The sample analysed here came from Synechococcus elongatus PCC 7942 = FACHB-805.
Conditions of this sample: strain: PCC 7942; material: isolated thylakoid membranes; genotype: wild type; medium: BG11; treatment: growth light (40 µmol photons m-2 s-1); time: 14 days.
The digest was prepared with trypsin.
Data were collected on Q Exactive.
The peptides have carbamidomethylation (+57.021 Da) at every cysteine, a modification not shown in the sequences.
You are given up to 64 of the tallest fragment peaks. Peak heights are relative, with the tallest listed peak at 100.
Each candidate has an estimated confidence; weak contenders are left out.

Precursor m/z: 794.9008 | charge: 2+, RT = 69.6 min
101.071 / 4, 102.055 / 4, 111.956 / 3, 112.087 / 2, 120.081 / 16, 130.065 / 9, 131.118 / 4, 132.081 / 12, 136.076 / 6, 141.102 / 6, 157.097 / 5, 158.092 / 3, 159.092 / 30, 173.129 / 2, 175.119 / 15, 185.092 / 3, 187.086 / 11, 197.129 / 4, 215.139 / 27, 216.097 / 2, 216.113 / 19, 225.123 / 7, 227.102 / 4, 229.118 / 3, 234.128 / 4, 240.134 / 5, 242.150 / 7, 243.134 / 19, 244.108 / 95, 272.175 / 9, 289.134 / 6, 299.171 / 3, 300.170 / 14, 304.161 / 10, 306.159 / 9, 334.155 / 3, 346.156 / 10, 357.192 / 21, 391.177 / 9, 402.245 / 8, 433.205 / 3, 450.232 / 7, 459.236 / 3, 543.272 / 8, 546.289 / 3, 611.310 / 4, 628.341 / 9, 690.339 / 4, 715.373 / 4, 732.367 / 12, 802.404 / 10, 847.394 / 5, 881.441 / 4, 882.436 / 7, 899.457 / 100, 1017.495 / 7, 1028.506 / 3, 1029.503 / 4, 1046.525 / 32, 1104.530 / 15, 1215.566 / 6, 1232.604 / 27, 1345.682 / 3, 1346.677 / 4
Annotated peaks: y_1 at 175.119 | y_3 at 402.245 | y_5 at 628.341 | y_6 at 715.373 | y_7 at 802.404 | y_8 at 899.457 | y_8 2+ at 450.232 | y_9 at 1046.525 | y_10 at 1232.604 | y_11 at 1345.682 | b_2 at 244.108 | b_3 at 357.192 | b_4 at 543.272 | b_5 at 690.339 | y_1-NH3 at 158.092 | y_5-NH3 at 611.310 | y_8-H2O at 881.441 | y_8-NH3 at 882.436 | y_9-H2O at 1028.506 | y_9-NH3 at 1029.503 | a_2 at 216.113 | internal PS-CO at 157.097 | internal PS at 185.092 | internal EL-CO at 215.139 | internal EL-H2O at 225.123 | internal PE at 227.102 | internal EL at 243.134 | internal WI-CO at 272.175 | internal WI at 300.170 | internal WF-CO at 306.159 | internal WF at 334.155 | E immonium at 102.055 | R-NH3 immonium at 112.087 | F immonium at 120.081 | W immonium at 159.092 | y_11 M+1 at 1346.677
First choice: GWIWFPSSPELNR, 99%
Modified residues: none
Molecular formula: C76H105N19O19
Theoretical neutral mass: 1587.7834 Da
Precursor mass error: +2.3 ppm
Share of listed intensity explained: 76%
Cleavages seen: 9 of 12
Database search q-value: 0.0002
Neutral mass: 1587.787 Da
Order not shown by the fragments: G1-W2, P9-E10, L11-N12